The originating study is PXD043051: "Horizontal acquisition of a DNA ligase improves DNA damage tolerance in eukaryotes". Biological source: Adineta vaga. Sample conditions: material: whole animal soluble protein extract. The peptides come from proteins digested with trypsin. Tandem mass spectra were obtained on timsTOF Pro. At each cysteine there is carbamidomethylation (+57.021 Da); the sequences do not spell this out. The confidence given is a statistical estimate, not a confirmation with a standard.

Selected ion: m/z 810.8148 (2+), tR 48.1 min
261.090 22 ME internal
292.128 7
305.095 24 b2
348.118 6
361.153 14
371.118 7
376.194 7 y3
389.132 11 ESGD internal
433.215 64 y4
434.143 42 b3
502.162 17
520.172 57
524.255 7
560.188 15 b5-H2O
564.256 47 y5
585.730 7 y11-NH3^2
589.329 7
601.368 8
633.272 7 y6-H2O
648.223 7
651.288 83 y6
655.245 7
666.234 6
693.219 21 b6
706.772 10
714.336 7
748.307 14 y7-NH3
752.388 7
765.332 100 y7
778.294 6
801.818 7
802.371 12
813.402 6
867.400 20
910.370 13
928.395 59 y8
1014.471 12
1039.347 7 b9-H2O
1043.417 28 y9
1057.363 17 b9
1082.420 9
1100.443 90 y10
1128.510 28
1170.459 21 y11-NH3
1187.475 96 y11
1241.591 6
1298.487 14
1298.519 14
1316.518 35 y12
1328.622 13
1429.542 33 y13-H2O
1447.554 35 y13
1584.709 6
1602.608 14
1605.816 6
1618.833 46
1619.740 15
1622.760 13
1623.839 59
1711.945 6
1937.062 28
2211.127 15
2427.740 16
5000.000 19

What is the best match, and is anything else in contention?
[Acetyl]-MMESGDYNSMGSNR (99%)

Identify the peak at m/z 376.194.
The signal at m/z 376.194 corresponds to y3, namely the last 3 residues (SNR), charge 1+.

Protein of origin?
K Homology domain-containing protein (JYZ213_LOCUS24581, A0A814TD11, Adineta steineri), residues 1 to 14 (not unique: other genes encoding it, 2).